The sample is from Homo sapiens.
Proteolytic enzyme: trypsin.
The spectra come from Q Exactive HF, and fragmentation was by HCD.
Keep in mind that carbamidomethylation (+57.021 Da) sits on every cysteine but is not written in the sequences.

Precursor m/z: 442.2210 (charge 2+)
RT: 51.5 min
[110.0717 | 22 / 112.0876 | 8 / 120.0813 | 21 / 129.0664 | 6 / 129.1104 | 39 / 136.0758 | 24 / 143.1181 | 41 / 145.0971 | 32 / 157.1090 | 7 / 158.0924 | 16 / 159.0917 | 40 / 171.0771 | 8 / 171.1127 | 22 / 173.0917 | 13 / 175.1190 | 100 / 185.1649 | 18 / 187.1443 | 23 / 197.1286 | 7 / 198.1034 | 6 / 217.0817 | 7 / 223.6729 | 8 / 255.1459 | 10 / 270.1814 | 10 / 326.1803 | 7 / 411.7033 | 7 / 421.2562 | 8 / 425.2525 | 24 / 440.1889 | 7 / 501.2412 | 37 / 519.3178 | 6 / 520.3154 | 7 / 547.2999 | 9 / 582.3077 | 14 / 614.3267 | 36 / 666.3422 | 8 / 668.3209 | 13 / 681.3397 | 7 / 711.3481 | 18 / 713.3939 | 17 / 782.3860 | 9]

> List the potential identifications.
TAEYLMR
Confidence: 0.98
Other candidates: none found

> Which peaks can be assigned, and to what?
112.0876 immonium R-NH3, 136.0758 immonium Y, 145.0971 a2, 157.1090 y1-H2O, 158.0924 y1-NH3, 173.0917 b2, 175.1190 y1, 582.3077 y4, 711.3481 y5, 782.3860 y6

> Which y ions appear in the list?
y1, y4, y5 and y6.

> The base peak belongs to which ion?
Identity of m/z 175.1190: y1 - the last residue (R), charge 1+.